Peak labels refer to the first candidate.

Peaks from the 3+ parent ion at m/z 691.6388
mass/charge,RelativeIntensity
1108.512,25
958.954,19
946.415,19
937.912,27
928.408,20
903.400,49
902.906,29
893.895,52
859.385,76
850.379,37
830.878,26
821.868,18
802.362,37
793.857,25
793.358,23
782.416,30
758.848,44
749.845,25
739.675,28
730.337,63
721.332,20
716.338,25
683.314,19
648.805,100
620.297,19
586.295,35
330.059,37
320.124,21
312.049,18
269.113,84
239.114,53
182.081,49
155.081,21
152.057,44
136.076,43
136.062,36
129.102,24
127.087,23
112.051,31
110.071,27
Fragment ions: 182.081 y1; 269.113 y2; 239.114 b2; 620.297 b15^2; 648.805 b16^2; 730.337 b17^2; 758.848 b18^2; 802.362 b19^2; 830.878 b20^2; 859.385 b21^2; 902.906 b22^2; 946.415 b23^2; 1108.512 b13-NH3; 721.332 b17-H2O^2; 749.845 b18-H2O^2; 793.358 b19-H2O^2; 793.857 b19-NH3^2; 821.868 b20-H2O^2; 850.379 b21-H2O^2; 893.895 b22-H2O^2; 937.912 b23-NH3^2; 110.071 immonium H; 136.076 immonium Y; 903.400 b22^2 M+1
Candidate: HTTISGGGSRGGGGGGYGSGGSSY
Probability: 90%
Lower-ranked matches: n/a
Chemical formula: C83H125N29O34
Monoisotopic mass: 2071.8944 Da
Mass error: +0.1 ppm
Bonds covered: 10 of 23
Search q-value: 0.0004
Protein: Keratin, type II cytoskeletal 1 (KRT1, P04264)
Taxon: Homo sapiens

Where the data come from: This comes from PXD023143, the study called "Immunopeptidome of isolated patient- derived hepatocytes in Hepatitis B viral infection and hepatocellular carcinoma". This one is from Homo sapiens. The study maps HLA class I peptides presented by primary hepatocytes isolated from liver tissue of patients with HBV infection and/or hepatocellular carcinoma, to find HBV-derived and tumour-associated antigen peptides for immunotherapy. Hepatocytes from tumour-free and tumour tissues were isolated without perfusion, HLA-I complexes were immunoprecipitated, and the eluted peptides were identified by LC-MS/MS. Sample conditions: extract: HLA-I bound peptides (immunoprecipitation). The experiment did not involve protease digestion of the sample. Instrument and fragmentation method: Orbitrap Fusion Lumos, HCD.